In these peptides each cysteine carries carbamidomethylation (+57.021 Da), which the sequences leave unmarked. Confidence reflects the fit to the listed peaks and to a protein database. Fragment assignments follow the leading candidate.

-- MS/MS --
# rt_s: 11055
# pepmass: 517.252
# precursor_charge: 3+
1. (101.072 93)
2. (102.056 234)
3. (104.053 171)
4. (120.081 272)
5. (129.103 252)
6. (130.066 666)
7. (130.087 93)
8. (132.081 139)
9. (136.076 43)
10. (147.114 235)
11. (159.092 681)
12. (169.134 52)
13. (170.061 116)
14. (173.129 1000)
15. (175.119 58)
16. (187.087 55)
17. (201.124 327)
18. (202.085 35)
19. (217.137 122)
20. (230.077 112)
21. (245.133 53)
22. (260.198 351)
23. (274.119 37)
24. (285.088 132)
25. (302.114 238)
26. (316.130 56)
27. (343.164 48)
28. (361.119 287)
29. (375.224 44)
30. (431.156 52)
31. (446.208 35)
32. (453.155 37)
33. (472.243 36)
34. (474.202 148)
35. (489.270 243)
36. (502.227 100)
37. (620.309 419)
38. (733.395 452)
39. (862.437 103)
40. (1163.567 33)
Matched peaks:
147.114	y1+ +K
260.198	y2+ +I
375.224	y3+ +D
489.270	y4+ +N
620.309	y5+ +M
733.395	y6+ +L
862.437	y7+ +E
201.124	b2+ +TV
502.227	b4+ +WD
129.103	y1-H2O+
130.087	y1-NH3+
472.243	y4-NH3+
173.129	a2+
217.137	int. LM-CO
230.077	int. ND
245.133	int. LM
274.119	int. WD-CO
302.114	int. WD
316.130	int. WE
343.164	int. NDI
361.119	int. MND
431.156	int. DWE
474.202	int. LMND
102.056	imm E
104.053	imm M
159.092	imm W
Leading candidate: TVWDWELMNDIK
Probability correct: 0.99
Mods: none
Chemical formula: C71H104N16O21S
Monoisotopic mass: 1548.7283 Da
Intensity explained: 77%
Bond coverage: 9 of 11
From protein: Endoplasmin (HSP90B1, P14625)
Precursor neutral mass: 1548.734 Da
Order not shown by the fragments: T1-V2, W3-D4

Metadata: Sample: Homo sapiens. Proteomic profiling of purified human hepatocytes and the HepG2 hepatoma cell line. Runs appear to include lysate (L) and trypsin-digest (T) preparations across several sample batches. The peptides come from proteins digested with trypsin. MS/MS fragmentation: HCD.